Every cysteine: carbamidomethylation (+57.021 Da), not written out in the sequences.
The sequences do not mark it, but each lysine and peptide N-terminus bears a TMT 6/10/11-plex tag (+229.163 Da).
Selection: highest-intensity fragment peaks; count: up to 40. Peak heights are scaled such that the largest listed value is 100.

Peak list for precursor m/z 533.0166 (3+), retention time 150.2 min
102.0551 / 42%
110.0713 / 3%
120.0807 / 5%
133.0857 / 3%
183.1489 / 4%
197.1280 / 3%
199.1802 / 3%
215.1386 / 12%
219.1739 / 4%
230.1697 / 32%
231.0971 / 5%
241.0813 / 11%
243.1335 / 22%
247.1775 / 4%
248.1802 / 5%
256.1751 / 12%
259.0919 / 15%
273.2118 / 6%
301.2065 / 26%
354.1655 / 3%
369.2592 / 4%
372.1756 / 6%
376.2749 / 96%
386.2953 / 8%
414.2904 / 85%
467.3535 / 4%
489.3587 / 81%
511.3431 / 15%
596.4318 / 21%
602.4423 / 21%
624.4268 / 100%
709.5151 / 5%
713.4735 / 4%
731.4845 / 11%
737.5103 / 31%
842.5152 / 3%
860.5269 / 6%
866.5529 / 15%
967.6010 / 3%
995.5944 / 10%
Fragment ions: y1 +K = 376.2749, y2 +L = 489.3587, y3 +L = 602.4423, y4 +E = 731.4845, y5 +E = 860.5269, b1 +A = 301.2065, b2 +L = 414.2904, b3 +P = 511.3431, b4 +I = 624.4268, b5 +L = 737.5103, b6 +E = 866.5529, b7 +E = 995.5944, y4-H2O = 713.4735, y5-H2O = 842.5152, a1 = 273.2118, a2 = 386.2953, a4 = 596.4318, a5 = 709.5151, a7 = 967.6010, int. LE-CO = 215.1386, int. EE-CO = 231.0971, int. EE-H2O = 241.0813, int. LE = 243.1335, int. EE = 259.0919, int. LEE-H2O = 354.1655, int. LEE = 372.1756, Imm-E = 102.0551, cleaved tag = 230.1697
Best candidate: ALPILEELLK
Chance of being right: 99%
Runners-up: -
Modified residues: only the fixed ones
Calculated monoisotopic mass: 1596.0268 Da
Mass error: +0.7 ppm
Matched intensity: 93%
Bonds covered: 9 of 9
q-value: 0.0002
Protein's organism: Mus musculus
Measured neutral mass: 1596.028 Da
Residues the ladder does not order: none

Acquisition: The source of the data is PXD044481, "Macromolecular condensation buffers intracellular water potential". The sample comes from Mus musculus. Sample conditions: material: primary lung fibroblasts; tmt channels: control, hypoosmotic, hyperosmotic, low temperature, high temperature (duplicates) mixed in one run. Digested with trypsin. Instrument: Q Exactive; fragmentation: HCD.